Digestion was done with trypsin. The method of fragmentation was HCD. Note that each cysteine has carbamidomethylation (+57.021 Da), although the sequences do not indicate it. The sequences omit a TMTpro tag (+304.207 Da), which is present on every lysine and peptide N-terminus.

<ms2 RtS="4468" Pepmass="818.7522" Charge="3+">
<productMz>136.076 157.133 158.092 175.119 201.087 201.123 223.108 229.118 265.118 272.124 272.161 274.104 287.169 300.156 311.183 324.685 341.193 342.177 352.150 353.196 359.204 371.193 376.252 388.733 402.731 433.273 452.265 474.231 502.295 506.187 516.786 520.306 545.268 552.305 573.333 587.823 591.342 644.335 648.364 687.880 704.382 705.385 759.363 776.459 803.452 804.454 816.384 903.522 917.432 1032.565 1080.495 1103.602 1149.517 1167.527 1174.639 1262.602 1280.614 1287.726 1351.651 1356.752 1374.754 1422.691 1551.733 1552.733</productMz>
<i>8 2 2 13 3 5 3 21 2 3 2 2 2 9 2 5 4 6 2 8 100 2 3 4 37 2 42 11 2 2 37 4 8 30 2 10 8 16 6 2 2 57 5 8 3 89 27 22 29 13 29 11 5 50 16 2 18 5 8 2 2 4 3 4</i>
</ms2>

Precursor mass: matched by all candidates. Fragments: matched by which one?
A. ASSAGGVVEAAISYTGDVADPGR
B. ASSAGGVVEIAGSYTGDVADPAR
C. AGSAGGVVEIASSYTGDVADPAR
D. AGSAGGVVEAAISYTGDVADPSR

D: AGSAGGVVEAAISYTGDVADPSR. b and y ions that find a matching peak: 2 for A, 2 for B, 12 for C and 27 for D.

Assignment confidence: near certain
Peaks accounted for: 175.12 is y1; 359.20 is y3; 474.23 is y4; 545.27 is y5; 644.34 is y6; 759.36 is y7; 816.38 is y8; 917.43 is y9; 1080.50 is y10; 1167.53 is y11; 1280.61 is y12; 1351.65 is y13; 1422.69 is y14; 1551.73 is y15; 376.25 is b1; 433.27 is b2; 520.31 is b3; 591.34 is b4; 648.36 is b5; 705.39 is b6; 804.45 is b7; 903.52 is b8; 1032.57 is b9; 1103.60 is b10; 1174.64 is b11; 1287.73 is b12; 1374.75 is b13; 158.09 is y1-NH3; 341.19 is y3-H2O; 342.18 is y3-NH3; 1149.52 is y11-H2O; 1262.60 is y12-H2O; 502.30 is b3-H2O; 573.33 is b4-H2O; 1356.75 is b13-H2O; 776.46 is a7; 201.09 is EA internal; 201.12 is IS internal; 229.12 is VE internal; 265.12 is YT internal; 272.12 is EAA internal; 272.16 is AIS internal; 274.10 is TGD internal; 300.16 is VEA internal; 352.15 is SYT internal; 371.19 is VEAA internal; 136.08 is imm. Y; 1552.73 is y15 iso1